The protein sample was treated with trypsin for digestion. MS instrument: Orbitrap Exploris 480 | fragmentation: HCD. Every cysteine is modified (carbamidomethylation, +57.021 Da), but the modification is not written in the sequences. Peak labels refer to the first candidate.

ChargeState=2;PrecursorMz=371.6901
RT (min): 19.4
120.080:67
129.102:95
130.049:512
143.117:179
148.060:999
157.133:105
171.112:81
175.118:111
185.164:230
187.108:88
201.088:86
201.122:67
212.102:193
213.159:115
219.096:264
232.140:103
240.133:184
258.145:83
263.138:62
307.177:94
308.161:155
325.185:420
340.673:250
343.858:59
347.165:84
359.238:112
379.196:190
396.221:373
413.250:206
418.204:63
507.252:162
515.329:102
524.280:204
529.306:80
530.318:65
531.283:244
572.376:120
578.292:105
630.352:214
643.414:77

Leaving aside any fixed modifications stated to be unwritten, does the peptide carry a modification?
No, none to report.

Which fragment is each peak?
130.049 y1-H2O
148.060 y1
201.088 y2-H2O
212.102 b2
219.096 y2
307.177 b3-H2O
308.161 b3-NH3
325.185 b3
379.196 b4-NH3
396.221 b4
507.252 b5-NH3
524.280 b5
578.292 b6-NH3

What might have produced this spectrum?
#1 NPLAQAE - high

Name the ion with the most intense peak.
m/z 148.060 corresponds to y1, i.e. the last residue (E), charge 1+.

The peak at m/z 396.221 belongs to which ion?
Peak at m/z 396.221, assigned b4: the first 4 residues (NPLA), charge 1+.

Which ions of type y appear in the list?
y1 and y2.